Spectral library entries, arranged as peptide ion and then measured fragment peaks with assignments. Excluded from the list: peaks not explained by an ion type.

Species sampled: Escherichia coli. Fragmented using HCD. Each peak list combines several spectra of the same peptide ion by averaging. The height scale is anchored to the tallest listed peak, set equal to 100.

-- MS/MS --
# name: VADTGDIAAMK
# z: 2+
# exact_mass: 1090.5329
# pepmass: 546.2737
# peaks
[129.102, 56] y1-18; [130.087, 26] y1-17; [143.118, 100] a2; [147.113, 57] y1; [171.113, 63] b2;
[256.166, 6] IAA internal; [258.145, 7] a3; [278.154, 20] y2; [286.139, 28] b3; [300.156, 11] DIA internal;
[349.190, 28] y3; [357.177, 7] GDIA internal; [389.131, 13] DTGD internal; [394.700, 6] y8-18^2; [420.228, 30] y4;
[452.218, 8] y9-18^2; [533.312, 24] y5; [648.339, 13] y6; [705.360, 29] y7; [806.410, 29] y8;
[903.422, 8] y9-18; [921.435, 54] y9; [992.476, 35] y10
Estimated confidence: 0.99

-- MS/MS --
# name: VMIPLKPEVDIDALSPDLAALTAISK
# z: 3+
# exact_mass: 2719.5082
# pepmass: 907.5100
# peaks
[203.123, 31] a2; [213.089, 15] PD internal; [215.141, 15] LT internal; [227.104, 4] PE internal; [231.118, 86] b2;
[234.147, 12] y2; [300.122, 6] SPD internal; [344.203, 25] b3; [347.232, 5] y3; [397.211, 9] PDLA internal;
[418.270, 8] y4; [441.199, 4] PEVD internal; [468.246, 7] PDLAA internal; [519.319, 16] y5; [550.327, 20] y11^2;
[581.336, 6] PDLAAL internal; [593.842, 5] y12^2; [632.404, 12] y6; [664.402, 8] PLKPEV internal; [669.307, 6] PEVDID internal;
[675.876, 9] b12^2; [703.441, 20] y7; [711.396, 5] b13^2; [774.479, 21] y8; [811.450, 4] b15^2;
[887.566, 13] y9; [1002.591, 12] y10; [1081.626, 4] y11-18; [1099.644, 100] y11; [1122.631, 17] b10;
[1186.677, 56] y12; [1235.711, 4] b11; [1299.765, 12] y13; [1350.744, 9] b12; [1370.792, 3] y14;
[1421.782, 15] b13; [1485.829, 4] y15; [1534.869, 5] b14; [1621.902, 6] b15
Estimated confidence: 0.99

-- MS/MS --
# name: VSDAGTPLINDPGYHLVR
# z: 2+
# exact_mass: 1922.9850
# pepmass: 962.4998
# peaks
[270.108, 5] DPG internal; [274.187, 5] y2; [387.271, 4] y3; [412.187, 4] b5-18; [430.193, 7] b5;
[524.330, 8] y4; [592.317, 4] y10^2; [697.383, 27] y12^2; [744.417, 4] y6; [841.468, 100] y7;
[950.500, 5] b10-18; [956.492, 12] y8; [1070.538, 30] y9; [1183.623, 17] y10; [1296.704, 6] y11;
[1393.761, 56] y12; [1494.804, 4] y13; [1551.825, 9] y14; [1622.870, 5] y15; [1824.927, 9] y17
Estimated confidence: 0.99

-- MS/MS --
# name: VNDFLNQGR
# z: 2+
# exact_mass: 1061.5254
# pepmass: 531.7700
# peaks
[120.081, 77] Imm-F; [175.119, 71] y1; [186.124, 14] a2; [197.092, 24] b2-17; [214.118, 33] b2;
[232.141, 18] y2; [312.119, 13] b3-17; [329.146, 39] b3; [360.201, 16] y3; [377.146, 14] NDF internal;
[457.215, 16] y4-17; [474.242, 87] y4; [587.328, 100] y5; [734.396, 88] y6; [849.422, 88] y7;
[946.438, 12] y8-17; [963.465, 49] y8
Estimated confidence: 0.99